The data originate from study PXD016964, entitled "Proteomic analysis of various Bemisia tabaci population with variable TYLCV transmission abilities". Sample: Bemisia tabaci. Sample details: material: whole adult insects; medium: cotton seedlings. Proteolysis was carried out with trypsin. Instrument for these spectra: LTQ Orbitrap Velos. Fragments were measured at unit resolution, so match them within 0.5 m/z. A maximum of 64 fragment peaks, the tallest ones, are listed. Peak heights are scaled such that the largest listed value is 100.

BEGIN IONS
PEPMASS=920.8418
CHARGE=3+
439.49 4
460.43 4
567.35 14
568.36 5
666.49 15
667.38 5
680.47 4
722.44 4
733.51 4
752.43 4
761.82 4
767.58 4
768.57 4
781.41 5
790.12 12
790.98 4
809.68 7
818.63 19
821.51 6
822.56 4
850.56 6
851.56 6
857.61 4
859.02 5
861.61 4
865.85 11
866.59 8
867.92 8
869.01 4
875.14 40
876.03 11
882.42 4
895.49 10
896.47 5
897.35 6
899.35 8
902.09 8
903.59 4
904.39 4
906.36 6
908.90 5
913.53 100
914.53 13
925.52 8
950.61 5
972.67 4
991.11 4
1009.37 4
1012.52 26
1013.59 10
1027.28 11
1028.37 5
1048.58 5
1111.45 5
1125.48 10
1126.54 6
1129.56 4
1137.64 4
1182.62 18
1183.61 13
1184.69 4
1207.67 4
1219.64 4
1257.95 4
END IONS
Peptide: FTDEDYQKPLEVLGLVPSAVVIVTK (confidence 90%)
Formula: C128H206N28O39 | Precursor error: +1.4 ppm | Share of listed intensity explained: 56% | Backbone bonds with an ion: 7 of 24 | Species: Bemisia tabaci | Observed mass: 2759.504 Da
Fragment matches:
m/z 913.53: y9
m/z 1012.52: y10
m/z 1125.48: y11
m/z 1182.62: y12
m/z 899.35: b7
m/z 1027.28: b8
m/z 790.12: b13(2+)
m/z 818.63: b14(2+)
m/z 875.14: b15(2+)
m/z 1207.67: b22(2+)
m/z 895.49: y9-18
m/z 1009.37: b8-18
m/z 865.85: b15-18(2+) or y24-18(3+)
m/z 914.53: y9 M+1
m/z 1013.59: y10 M+1
m/z 1028.37: b8 M+1
m/z 1126.54: y11 M+1
m/z 1183.61: y12 M+1